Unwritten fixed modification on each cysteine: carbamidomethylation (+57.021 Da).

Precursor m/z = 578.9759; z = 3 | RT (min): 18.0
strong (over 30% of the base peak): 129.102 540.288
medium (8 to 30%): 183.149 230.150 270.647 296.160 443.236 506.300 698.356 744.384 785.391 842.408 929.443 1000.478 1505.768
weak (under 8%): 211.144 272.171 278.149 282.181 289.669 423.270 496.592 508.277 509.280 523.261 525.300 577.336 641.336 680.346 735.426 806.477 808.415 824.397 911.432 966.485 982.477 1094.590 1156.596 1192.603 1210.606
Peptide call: TKPPTPIASGSGTPGNPR
Match confidence: 98%
Molecular formula: C74H123N23O25; Error: -0.1 ppm; Intensity explained: 83%; Bond coverage: 11 of 17; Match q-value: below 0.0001; Protein: Uncharacterized protein (SMACR_01859, A0A8S8ZZR0); Location: 574-591; Species: Sordaria macrospora; Observed mass: 1733.906 Da
Annotated peaks: 183.149 [int. PI-CO], 211.144 [int. PI], 230.150 [b2], 270.647 [y5^2+], 272.171 [y2], 278.149 [int. PPT-H2O], 282.181 [int. PIA], 296.160 [int. PPT], 443.236 [y4], 506.300 [int. PPTPI], 508.277 [b5-NH3], 523.261 [y5-NH3], 525.300 [b5], 540.288 [y5], 577.336 [int. PPTPIA], 641.336 [y6], 680.346 [y7-H2O], 698.356 [y7], 744.384 [y16-H2O^2+], 785.391 [y8], 806.477 [b8], 824.397 [y9-H2O], 842.408 [y9], 911.432 [y10-H2O], 929.443 [y10], 982.477 [y11-H2O], 1000.478 [y11], 1094.590 [b12], 1192.603 [y13-H2O], 1210.606 [y13], 1505.768 [y16]

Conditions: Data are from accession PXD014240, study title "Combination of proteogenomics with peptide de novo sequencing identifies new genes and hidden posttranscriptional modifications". Species sampled: Sordaria macrospora. Experimental condition: strain: R19027 (wild type); genotype: wild type; genome: PRJNA391581; material: mycelium; time: 7 days; medium: BMM liquid medium; method: trypsin digestion, pH 8. Enzyme used for proteolysis: trypsin.